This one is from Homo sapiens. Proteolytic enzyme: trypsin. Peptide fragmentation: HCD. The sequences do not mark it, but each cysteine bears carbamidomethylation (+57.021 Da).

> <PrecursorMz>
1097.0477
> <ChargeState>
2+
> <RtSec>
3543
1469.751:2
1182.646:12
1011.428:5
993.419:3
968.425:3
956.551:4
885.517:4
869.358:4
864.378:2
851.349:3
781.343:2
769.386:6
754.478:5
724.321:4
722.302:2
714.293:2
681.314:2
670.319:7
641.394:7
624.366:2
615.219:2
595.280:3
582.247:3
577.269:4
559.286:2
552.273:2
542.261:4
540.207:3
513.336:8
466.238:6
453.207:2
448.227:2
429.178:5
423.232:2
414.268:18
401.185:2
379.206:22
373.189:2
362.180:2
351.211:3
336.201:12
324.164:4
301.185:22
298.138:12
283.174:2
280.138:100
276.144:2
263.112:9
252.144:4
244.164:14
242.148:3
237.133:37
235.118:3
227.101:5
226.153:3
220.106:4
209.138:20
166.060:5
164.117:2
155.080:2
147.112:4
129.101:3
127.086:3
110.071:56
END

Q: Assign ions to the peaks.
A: 147.11 y1; 244.16 y2; 301.19 y3; 414.27 y4; 513.34 y5; 641.39 y6; 754.48 y7; 885.52 y8; 956.55 y9; 1182.65 y11; 1469.75 y14; 280.14 b2; 379.21 b3; 466.24 b4; 595.28 b5; 724.32 b6; 781.34 b7; 1011.43 b9; 129.10 y1-H2O; 226.15 y2-H2O; 283.17 y3-H2O; 624.37 y6-NH3; 448.23 b4-H2O; 577.27 b5-H2O; 864.38 b8-H2O; 993.42 b9-H2O; 252.14 a2; 351.21 a3; 127.09 GP-CO internal; 155.08 GP internal; 209.14 HV-CO internal; 227.10 EP internal; 237.13 HV internal; 242.15 LQ internal; 298.14 PEA internal; 324.16 HVS internal; 373.19 MLQ internal; 429.18 PEAM internal; 453.21 HVSE internal; 542.26 PEAML internal; 670.32 PEAMLQ internal; 110.07 Imm-H

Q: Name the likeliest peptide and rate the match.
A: (+43.01)-VHVSEEGTEPEAMLQVLGPK (confidence 0.99)

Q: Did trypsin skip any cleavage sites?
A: No site was missed.

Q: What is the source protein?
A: Gelsolin (GSN, P06396), residues 258 to 277.

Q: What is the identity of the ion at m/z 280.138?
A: m/z 280.138 is b2: the first 2 residues (VH), charge 1+.

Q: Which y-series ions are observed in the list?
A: y1, y2, y3, y4, y5, y6, y7, y8, y9, y11 and y14.